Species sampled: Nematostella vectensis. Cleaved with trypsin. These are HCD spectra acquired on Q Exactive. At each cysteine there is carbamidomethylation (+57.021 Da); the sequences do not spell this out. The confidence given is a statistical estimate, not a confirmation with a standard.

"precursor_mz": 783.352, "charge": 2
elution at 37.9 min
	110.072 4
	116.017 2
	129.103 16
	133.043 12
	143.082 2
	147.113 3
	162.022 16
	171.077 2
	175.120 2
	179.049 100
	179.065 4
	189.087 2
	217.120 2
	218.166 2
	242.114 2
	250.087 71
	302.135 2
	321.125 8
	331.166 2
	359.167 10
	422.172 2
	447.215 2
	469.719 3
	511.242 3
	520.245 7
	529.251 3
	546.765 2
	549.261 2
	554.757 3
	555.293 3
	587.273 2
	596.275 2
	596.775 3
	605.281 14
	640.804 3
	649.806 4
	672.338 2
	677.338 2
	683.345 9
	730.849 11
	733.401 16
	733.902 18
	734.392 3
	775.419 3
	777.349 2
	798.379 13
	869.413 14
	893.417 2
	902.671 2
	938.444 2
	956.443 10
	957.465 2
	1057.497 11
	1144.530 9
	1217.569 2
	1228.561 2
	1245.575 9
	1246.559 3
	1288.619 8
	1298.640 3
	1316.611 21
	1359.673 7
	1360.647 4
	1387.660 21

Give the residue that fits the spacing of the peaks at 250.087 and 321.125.
Observed difference: 71.038. Matching residue: alanine (A). Residue mass: 71.037.

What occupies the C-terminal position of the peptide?
The residue is cysteine (C).

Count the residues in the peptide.
It has 15 residues.

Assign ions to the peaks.
179.049 = y1 +C; 250.087 = y2 +A; 321.125 = y3 +A; 422.172 = y4 +T; 359.167 = b3 +SDR; 555.293 = b5 +PV; 683.345 = b6 +Q; 798.379 = b7 +D; 869.413 = b8 +A; 956.443 = b9 +S; 1057.497 = b10 +T; 529.251 = b10(2+); 1144.530 = b11 +S; 1245.575 = b12 +T; 1316.611 = b13 +A; 1387.660 = b14 +A; 938.444 = b9-H2O; 469.719 = b9-H2O(2+); 520.245 = b10-H2O(2+); 1228.561 = b12-NH3; 649.806 = b13-H2O(2+); 1288.619 = a13; 143.082 = internal AA; 171.077 = internal ST-H2O; 189.087 = internal ST; 133.043 = immonium C(cam)

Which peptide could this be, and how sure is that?
SDRPVQDASTSTAAC
Certainty: high

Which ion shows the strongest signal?
The identity of the m/z 179.049 peak is y1: the last residue (C), charge 1+.

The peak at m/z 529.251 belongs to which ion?
Assignment for m/z 529.251: b10(2+), i.e. the first 10 residues (SDRPVQDAST), charge 2+.